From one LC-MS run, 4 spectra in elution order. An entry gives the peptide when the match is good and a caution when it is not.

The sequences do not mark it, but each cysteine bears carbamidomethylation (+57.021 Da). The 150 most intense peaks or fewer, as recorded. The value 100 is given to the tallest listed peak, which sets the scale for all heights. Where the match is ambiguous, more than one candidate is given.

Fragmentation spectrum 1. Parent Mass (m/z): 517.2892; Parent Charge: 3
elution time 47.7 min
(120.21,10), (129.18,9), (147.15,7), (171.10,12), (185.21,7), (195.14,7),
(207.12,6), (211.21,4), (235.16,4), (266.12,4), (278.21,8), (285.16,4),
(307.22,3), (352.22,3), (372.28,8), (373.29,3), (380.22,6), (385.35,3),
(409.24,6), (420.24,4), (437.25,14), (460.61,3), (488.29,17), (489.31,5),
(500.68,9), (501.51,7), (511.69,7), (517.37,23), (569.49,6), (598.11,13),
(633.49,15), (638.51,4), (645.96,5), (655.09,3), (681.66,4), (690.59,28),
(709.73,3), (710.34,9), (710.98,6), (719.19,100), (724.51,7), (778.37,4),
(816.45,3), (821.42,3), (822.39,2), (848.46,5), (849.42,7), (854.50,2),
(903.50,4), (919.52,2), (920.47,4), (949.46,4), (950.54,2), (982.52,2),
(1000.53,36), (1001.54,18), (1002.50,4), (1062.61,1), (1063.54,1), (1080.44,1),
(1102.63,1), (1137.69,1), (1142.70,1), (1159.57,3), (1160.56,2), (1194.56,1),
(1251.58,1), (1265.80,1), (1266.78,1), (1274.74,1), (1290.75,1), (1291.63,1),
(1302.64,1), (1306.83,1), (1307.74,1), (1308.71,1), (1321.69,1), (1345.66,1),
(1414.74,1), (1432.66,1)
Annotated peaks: 129.18 y1-H2O | 147.15 y1 | 171.10 b2 | 278.21 y2 | 285.16 b3 | 409.24 y7²⁺ | 488.29 y4 | 489.31 y4 iso1 | 500.68 y9²⁺ | 569.49 y10²⁺ | 598.11 y11²⁺ | 633.49 y12²⁺ | 690.59 y13²⁺ | 710.34 y14-NH3²⁺ or y14-H2O²⁺ | 719.19 y14²⁺ | 816.45 y7 | 821.42 b9 | 903.50 y8 | 1000.53 y9 | 1001.54 y9 iso1 | 1062.61 b11 | 1137.69 y10 | 1159.57 b12 | 1160.56 b12 iso1 | 1265.80 y12 | 1266.78 y12 iso1
Best hit: LGNAGHPSSLKPIMK
Assignment confidence: 99%
Elemental formula: C68H116N20O19S
From protein: Vitellogenin 2 (vtg2, Q1MTC4)
Peptide ends: one end was not made by the enzyme
Stretches of unproven order: L10-K11

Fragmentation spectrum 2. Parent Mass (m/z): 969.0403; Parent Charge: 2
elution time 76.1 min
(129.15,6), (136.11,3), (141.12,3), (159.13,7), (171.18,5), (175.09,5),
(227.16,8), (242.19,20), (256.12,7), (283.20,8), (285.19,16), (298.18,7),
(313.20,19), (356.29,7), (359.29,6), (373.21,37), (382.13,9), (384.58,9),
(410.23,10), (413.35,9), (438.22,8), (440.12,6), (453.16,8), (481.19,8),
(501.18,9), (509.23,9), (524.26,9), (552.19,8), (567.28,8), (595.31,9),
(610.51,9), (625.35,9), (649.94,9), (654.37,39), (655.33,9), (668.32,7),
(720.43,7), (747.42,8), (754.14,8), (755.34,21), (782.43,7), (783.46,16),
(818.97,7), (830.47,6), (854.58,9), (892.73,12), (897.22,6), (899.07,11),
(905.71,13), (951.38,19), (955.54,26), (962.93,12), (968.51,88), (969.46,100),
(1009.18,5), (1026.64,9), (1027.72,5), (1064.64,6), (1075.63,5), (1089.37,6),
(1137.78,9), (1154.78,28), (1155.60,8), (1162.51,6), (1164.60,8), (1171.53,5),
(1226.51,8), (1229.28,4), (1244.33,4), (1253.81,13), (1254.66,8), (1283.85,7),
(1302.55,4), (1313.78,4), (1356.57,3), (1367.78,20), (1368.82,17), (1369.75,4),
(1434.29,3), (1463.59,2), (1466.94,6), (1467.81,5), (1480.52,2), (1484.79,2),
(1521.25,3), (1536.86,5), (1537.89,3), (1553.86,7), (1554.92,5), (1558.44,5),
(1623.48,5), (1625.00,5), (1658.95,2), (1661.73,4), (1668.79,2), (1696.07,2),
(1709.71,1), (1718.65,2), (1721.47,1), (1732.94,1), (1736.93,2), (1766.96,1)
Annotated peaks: 129.15 y1-H2O | 171.18 b2 | 242.19 b3 | 285.19 a4 | 313.20 b4 | 356.29 a5 | 373.21 y3 | 654.37 y6 | 655.33 y6 iso1 | 755.34 y7 | 783.46 b9 | 854.58 y8 | 955.54 y9 | 1026.64 y10 | 1027.72 y10 iso1 | 1154.78 y11 | 1155.60 y11 iso1 | 1164.60 b13-H2O | 1253.81 y12 | 1254.66 y12 iso1 | 1283.85 b14 | 1367.78 y13 | 1368.82 y13 iso1 | 1466.94 y14 | 1467.81 y14 iso1 | 1553.86 y15 | 1554.92 y15 iso1 | 1625.00 y16 | 1696.07 y17 | 1766.96 y18
Best hit: AVAAASVNVQATVTPALPEK
Assignment confidence: 99%
Elemental formula: C85H145N23O28
From protein: Vitellogenin 4 precursor (vtg4, A0A8M1NAN4)
Peptide ends: one end was not made by the enzyme
Stretches of unproven order: A1-V2, P15-L17, P18-K20

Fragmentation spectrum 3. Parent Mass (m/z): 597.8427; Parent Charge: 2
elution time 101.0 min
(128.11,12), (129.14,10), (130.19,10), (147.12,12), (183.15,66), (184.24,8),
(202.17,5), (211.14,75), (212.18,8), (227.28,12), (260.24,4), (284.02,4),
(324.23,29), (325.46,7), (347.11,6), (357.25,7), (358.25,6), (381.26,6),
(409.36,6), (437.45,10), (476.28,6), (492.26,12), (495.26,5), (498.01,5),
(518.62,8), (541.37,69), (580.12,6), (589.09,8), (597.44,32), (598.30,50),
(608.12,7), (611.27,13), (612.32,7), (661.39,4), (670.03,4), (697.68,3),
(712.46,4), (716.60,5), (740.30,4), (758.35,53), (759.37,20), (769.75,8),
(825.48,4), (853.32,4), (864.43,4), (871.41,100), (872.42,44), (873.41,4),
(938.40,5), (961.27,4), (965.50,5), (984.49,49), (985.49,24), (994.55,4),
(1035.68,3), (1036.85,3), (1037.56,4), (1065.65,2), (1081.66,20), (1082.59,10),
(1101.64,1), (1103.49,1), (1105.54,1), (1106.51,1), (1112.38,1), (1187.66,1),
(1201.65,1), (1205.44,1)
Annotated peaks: 147.12 y1 | 183.15 a2 | 211.14 b2 | 324.23 b3 | 381.26 y3 | 409.36 a4 | 437.45 b4 | 492.26 y4-H2O | 541.37 y9²⁺ | 611.27 y5 | 612.32 y5 iso1 | 740.30 y6-H2O | 758.35 y6 | 759.37 y6 iso1 | 871.41 y7 | 872.42 y7 iso1 | 984.49 y8 | 985.49 y8 iso1 | 1081.66 y9 | 1082.59 y9 iso1
Best hit: LPIIFTT(fo)YAK
Assignment confidence: 60%
Close rivals: LPIIFT(fo)TYAK - 30%
From protein: Vitellogenin 2 (vtg2, Q1MTC4)

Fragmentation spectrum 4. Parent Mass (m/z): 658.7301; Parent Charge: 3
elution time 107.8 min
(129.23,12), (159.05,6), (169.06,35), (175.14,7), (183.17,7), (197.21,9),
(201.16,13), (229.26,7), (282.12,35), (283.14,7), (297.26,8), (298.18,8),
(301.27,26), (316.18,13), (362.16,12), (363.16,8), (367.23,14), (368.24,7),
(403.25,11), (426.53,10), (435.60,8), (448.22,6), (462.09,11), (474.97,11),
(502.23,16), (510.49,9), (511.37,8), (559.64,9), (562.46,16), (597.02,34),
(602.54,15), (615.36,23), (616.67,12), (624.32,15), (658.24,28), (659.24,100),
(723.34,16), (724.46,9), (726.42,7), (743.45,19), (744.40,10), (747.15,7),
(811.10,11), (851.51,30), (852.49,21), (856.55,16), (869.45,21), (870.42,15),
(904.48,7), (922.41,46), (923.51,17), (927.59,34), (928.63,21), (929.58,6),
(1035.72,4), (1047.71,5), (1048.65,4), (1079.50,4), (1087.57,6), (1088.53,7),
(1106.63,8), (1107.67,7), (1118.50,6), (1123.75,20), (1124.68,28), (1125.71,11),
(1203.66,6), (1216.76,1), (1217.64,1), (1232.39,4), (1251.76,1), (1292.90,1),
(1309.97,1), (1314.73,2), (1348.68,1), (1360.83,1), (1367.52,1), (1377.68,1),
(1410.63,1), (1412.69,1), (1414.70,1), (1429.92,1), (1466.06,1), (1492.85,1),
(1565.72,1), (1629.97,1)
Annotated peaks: 175.14 y1 | 362.16 b6²⁺ | 403.25 y3 | 426.53 b7²⁺ | 474.97 b8²⁺ | 502.23 y4 | 562.46 y10²⁺ | 615.36 y5 | 616.67 b11²⁺ | 624.32 b5 | 723.34 b6 | 724.46 b6 iso1 | 726.42 y6-NH3 | 743.45 y6 | 744.40 y6 iso1 | 851.51 b7 | 856.55 y7 | 927.59 y8 | 928.63 y8 iso1 | 1047.71 b9 | 1106.63 y10-NH3 | 1123.75 y10 | 1251.76 y11
Best hit: KEPK(fo)LVQPVALQLVLDR
Assignment confidence: 75%
Close rivals: K(fo)EPKLVQPVALQLVLDR - 10%

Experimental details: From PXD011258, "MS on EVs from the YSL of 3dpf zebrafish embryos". Sample origin: Danio rerio. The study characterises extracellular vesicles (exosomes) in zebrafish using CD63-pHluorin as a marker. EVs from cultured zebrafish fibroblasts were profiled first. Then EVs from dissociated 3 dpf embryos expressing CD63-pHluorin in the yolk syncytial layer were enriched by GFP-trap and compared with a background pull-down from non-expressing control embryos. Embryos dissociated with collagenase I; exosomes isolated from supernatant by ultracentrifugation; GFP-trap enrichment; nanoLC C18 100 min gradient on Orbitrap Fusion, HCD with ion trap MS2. Recorded for this sample: material: extracellular vesicles. The sample was digested using trypsin. How were the spectra acquired? On LTQ Orbitrap, using HCD. Fragment masses are of low resolution, good to about 0.5 m/z.